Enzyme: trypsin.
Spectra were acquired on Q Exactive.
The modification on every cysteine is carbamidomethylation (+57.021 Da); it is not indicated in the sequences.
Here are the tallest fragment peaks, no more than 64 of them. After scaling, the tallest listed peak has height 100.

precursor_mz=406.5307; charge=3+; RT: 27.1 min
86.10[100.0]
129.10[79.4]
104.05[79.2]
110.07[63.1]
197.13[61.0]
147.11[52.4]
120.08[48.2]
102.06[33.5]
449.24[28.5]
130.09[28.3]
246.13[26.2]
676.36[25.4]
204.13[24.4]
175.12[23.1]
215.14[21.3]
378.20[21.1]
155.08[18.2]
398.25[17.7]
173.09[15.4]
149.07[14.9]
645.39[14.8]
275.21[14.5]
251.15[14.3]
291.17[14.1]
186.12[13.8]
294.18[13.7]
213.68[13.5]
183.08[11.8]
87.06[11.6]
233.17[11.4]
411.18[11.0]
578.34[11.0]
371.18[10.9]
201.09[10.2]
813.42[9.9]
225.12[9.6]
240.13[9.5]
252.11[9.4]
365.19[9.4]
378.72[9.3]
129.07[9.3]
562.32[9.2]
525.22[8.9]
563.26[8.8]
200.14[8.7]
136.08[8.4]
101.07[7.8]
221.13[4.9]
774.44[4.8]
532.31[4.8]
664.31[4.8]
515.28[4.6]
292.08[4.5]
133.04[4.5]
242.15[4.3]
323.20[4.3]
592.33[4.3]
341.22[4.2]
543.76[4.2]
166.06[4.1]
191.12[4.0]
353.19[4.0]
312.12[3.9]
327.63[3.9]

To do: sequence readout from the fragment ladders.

The uncharged mass of the precursor at m/z 406.5307 (3+) is 1216.570 Da.

Take water plus a proton (19.018) as the start and read the y series from the C-terminus:
y1 147.11: +128.09 = K
y2 204.13: +57.02 = G
y3 291.17: +87.04 = S
y4 378.20: +87.03 = S
y5 449.24: +71.04 = A
y6 562.32: +113.08 = L/I
y7 676.36: +114.04 = N
y8 813.42: +137.06 = H
Remaining mass between the last y ion and MH+: 404.16 = a gap (residues unknown)

Reading, N- to C-terminus: [gap 404.16]HNLASSGK (unresolved stretches are given as masses). Read L as L or I.

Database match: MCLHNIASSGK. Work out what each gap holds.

404.16 = MC[+57.0215]L (calculated 404.155)
Peptide mass: 1216.569 Da (calculated).

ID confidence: secure
Interpreted peaks:
86.10  immonium L/I
87.06  immonium N
104.05  immonium M
110.07  immonium H
129.10  y1-H2O
130.09  y1-NH3
133.04  immonium C(cam)
147.11  y1
186.12  y2-H2O
204.13  y2
225.12  y5++
251.15  internal LH
252.11  internal HN
291.17  y3
292.08  b2
365.19  internal LHN
378.20  y4
411.18  internal CLH
449.24  y5
525.22  internal CLHN
543.76  y10++
562.32  y6
676.36  y7
813.42  y8